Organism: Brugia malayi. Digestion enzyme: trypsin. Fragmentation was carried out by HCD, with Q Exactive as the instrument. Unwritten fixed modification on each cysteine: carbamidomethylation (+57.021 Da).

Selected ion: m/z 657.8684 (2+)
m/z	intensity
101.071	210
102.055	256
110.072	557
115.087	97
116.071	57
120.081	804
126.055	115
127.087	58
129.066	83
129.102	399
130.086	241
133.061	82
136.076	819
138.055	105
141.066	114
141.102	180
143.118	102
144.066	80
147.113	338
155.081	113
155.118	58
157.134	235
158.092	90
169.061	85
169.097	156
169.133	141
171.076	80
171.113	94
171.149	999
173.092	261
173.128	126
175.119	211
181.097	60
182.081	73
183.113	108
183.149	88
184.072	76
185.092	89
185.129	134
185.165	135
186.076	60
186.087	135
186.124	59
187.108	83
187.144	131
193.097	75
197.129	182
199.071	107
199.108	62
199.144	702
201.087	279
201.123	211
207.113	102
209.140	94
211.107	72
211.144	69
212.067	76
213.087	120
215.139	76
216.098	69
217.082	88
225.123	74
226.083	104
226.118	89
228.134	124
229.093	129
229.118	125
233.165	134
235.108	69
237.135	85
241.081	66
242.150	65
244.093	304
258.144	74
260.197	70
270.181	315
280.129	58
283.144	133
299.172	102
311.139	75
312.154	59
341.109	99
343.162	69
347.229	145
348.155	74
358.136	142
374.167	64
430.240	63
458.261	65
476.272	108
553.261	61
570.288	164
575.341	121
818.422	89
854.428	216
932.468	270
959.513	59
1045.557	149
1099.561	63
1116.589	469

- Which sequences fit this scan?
  - VVALNNEVESLK - 0.99

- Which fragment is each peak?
  y1: 147.113
y2: 260.197
y3: 347.229
y4: 476.272
y5: 575.341
y7: 818.422
y8: 932.468
y9: 1045.557
y10: 1116.589
b2: 199.144
b3: 270.181
y1-18: 129.102
y1-17: 130.086
y4-18: 458.261
y10-17: 1099.561
a2: 171.149
ALN internal: 299.172
NEV internal: 343.162
NNE internal: 358.136
E immonium: 102.055

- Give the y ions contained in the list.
  y1, y2, y3, y4, y5, y7, y8, y9 and y10.